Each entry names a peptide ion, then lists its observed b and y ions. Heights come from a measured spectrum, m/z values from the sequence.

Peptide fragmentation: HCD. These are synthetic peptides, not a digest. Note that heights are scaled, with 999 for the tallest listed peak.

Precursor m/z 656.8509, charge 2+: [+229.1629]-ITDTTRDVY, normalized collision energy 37
(516.780 999) "b7^2"
(559.329 889) "b3"
(754.373 789) "y6"
(970.448 350) "y8"
(660.377 320) "b4"
(343.254 300) "b1"
(459.266 180) "b6^2"
(761.424 170) "b5"
(566.314 140) "b8^2"
(182.081 120) "y1"
(444.302 110) "b2"
(869.400 90) "y7"
(653.325 70) "y5"
(281.150 30) "y2"

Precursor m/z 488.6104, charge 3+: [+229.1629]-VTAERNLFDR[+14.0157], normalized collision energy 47
(189.135 999) "y1"
(430.286 300) "b2"
(329.239 290) "b1"
(501.323 190) "b3"
(451.230 180) "y3"
(304.162 140) "y2"
(630.366 90) "b4"
(393.737 80) "b5^2"
(564.314 80) "y4"
(678.357 80) "y5"
(450.759 70) "b6^2"
(417.733 50) "y6^2"
(226.119 40) "y3^2"
(568.296 20) "y9^2"
(507.301 10) "b7^2"
(517.773 10) "y8^2"

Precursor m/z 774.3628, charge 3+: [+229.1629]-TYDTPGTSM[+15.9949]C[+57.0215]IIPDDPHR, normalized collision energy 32
(736.337 999) "y6"
(409.231 716) "y3"
(710.356 466) "b4"
(849.421 350) "y7"
(368.672 200) "y6^2"
(524.258 200) "y4"
(609.308 200) "b3"
(965.478 150) "b7"
(962.505 117) "y8"
(864.430 100) "b6"
(1052.510 100) "b8"
(1122.536 100) "y9"
(175.119 67) "y1"
(639.284 67) "y5"
(1199.545 67) "b9"
(425.214 33) "y7^2"
(635.289 33) "y10^2"
(1269.571 33) "y10"

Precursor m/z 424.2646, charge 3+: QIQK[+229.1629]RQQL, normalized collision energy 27
(515.322 999) "y6^2"
(506.317 261) "b6^2"
(451.293 184) "y5^2"
(571.864 169) "y7^2"
(544.320 123) "y4"
(132.102 108) "y1"
(242.150 92) "b2"
(570.346 92) "b7^2"

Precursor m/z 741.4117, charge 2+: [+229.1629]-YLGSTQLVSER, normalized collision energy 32
(976.506 999) "y9"
(879.477 909) "b6"
(1089.590 829) "y10"
(175.119 769) "y1"
(393.234 769) "b1"
(506.318 509) "b2"
(992.561 470) "b7"
(1307.704 440) "b10"
(1091.630 390) "b8"
(650.371 180) "b4"
(919.484 170) "y8"
(563.339 160) "b3"
(391.194 130) "y3"
(751.419 130) "b5"
(1178.662 130) "b9"
(731.405 70) "y6"
(832.452 70) "y7"
(304.162 50) "y2"

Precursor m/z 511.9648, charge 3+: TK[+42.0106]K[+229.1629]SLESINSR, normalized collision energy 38
(631.867 999) "y9^2"
(705.353 939) "y6"
(576.310 589) "y5"
(315.213 579) "b3^2"
(905.469 270) "y8"
(272.160 240) "b2"
(358.729 230) "b4^2"
(818.437 160) "y7"
(175.119 130) "y1"
(489.278 100) "y4"
(376.194 90) "y3"
(716.920 80) "y10^2"
(629.418 70) "b3"
(716.450 50) "b4"
(262.151 40) "y2"
(636.872 20) "b9^2"

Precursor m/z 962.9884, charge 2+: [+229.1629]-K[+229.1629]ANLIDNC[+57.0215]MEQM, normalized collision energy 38
(557.355 999) "b6^2"
(614.377 519) "b7^2"
(694.392 410) "b8^2"
(587.428 290) "b1"
(772.508 290) "b3"
(885.592 220) "b4"
(1113.703 190) "b6"
(824.434 120) "b10^2"
(998.676 120) "b5"
(1227.746 110) "b7"
(150.058 100) "y1"
(658.465 90) "b2"
(759.912 90) "b9^2"
(278.117 60) "y2"
(1387.777 40) "b8"
(888.463 30) "b11^2"
(1647.860 20) "b10"
(1518.817 10) "b9"

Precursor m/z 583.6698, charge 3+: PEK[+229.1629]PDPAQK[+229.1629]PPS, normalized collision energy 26
(725.427 999) "b9^2"
(300.155 509) "y3"
(398.724 380) "b5^2"
(796.440 360) "b5"
(953.562 320) "y7"
(482.769 270) "b7^2"
(583.324 250) "y9^2"
(477.285 240) "y7^2"
(657.413 160) "y4"
(785.472 140) "y5"
(546.798 80) "b8^2"
(203.103 70) "y2"
(292.684 50) "b3^2"
(964.530 50) "b7"
(227.103 40) "b2"
(761.953 40) "y10^2"
(856.509 30) "y6"

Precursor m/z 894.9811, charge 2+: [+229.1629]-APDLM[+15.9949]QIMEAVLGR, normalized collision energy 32
(301.207 999) "b1"
(513.287 555) "b3"
(1488.755 333) "y13"
(515.330 222) "y5"
(744.881 166) "y13^2"
(1276.675 166) "y11"
(175.119 111) "y1"
(626.371 111) "b4"
(775.413 111) "y7"
(888.497 111) "y8"
(1016.556 111) "y9"
(232.140 55) "y2"
(345.224 55) "y3"
(901.465 55) "b6"
(1014.549 55) "b7"

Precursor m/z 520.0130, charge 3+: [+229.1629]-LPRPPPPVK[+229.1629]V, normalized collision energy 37
(343.254 999) "b1"
(671.465 839) "y4"
(768.518 709) "y5"
(298.708 689) "b3^2"
(608.392 659) "y9^2"
(384.763 549) "y5^2"
(481.815 519) "y7^2"
(433.289 370) "y6^2"
(962.624 280) "y7"
(596.408 260) "b3"
(444.287 240) "b6^2"
(475.344 240) "y2"
(865.571 200) "y6"
(395.760 170) "b5^2"
(574.413 130) "y3"
(492.813 110) "b7^2"
(693.461 110) "b4"
(336.236 100) "y4^2"
(347.234 90) "b4^2"
(542.347 80) "b8^2"
(1083.688 50) "b8"
(118.086 10) "y1"

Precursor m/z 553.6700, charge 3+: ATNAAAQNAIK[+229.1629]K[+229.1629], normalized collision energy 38
(615.900 999) "y7^2"
(651.419 779) "y8^2"
(580.382 649) "y6^2"
(516.352 450) "y5^2"
(686.937 340) "y9^2"
(743.959 250) "y10^2"
(376.276 240) "y1"
(459.331 220) "y4^2"
(358.172 200) "b4"
(287.135 180) "b3"
(423.812 170) "y3^2"
(367.270 140) "y2^2"
(173.092 90) "b2"
(733.534 70) "y2"

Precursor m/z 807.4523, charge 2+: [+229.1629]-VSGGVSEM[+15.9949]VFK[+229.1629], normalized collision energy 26
(329.239 999) "b1"
(376.276 639) "y1"
(523.344 500) "y2"
(629.382 490) "b5"
(1285.666 480) "y10"
(845.457 400) "b7"
(416.271 320) "b2"
(985.523 270) "y6"
(769.448 210) "y4"
(1238.629 200) "b10"
(530.314 190) "b4"
(622.413 190) "y3"
(1091.560 190) "b9"
(716.414 180) "b6"
(473.292 150) "b3"
(992.492 140) "b8"
(1198.634 120) "y9"
(898.491 70) "y5"
(643.337 50) "y10^2"
(1084.591 40) "y7"